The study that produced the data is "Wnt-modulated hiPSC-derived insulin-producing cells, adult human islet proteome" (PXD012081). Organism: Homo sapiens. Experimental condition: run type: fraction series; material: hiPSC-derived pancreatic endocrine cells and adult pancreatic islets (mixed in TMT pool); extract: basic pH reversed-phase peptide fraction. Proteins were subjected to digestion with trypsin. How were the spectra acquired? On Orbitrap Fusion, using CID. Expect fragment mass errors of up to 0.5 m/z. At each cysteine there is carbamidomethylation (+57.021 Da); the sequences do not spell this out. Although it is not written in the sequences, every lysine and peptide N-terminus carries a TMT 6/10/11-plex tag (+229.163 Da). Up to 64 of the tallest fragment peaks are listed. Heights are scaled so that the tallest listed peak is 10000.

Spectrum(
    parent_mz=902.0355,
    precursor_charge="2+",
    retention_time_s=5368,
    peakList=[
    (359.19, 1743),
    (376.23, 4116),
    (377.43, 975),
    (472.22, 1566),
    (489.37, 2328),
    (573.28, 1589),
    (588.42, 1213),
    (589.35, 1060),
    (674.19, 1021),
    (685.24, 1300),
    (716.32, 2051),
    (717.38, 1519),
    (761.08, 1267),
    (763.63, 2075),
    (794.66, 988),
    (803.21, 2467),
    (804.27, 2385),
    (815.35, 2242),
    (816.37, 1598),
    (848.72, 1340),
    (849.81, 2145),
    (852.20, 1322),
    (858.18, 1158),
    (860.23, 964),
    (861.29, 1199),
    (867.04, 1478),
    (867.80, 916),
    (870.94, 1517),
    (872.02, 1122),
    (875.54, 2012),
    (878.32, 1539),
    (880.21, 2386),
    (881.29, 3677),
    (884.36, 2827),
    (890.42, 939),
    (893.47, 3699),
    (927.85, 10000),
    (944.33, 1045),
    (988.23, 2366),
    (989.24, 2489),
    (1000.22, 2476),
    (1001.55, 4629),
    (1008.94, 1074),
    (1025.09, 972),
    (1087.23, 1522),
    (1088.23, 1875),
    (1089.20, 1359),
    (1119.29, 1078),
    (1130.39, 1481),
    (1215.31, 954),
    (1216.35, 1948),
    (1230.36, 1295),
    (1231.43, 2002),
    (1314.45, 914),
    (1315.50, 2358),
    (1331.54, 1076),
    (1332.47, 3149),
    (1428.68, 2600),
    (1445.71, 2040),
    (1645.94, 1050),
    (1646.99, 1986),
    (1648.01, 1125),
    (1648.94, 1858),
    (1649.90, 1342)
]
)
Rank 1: EITTEGQVQVLK
Probability correct: 99%
Mass error: +0.5 ppm; Intensity explained: 25%; Backbone bonds with an ion: 10 of 11; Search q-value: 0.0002; From protein: Importin-11 (IPO11, Q9UI26)
Ions assigned: 359.19 b(1) or y(1)-NH3, 376.23 y(1), 489.37 y(2), 573.28 b(3), 588.42 y(3), 674.19 b(4), 716.32 y(4), 803.21 b(5), 815.35 y(5), 860.23 b(6), 988.23 b(7), 1000.22 y(7), 1087.23 b(8), 1215.31 b(9), 1230.36 y(9), 1314.45 b(10), 1331.54 y(10)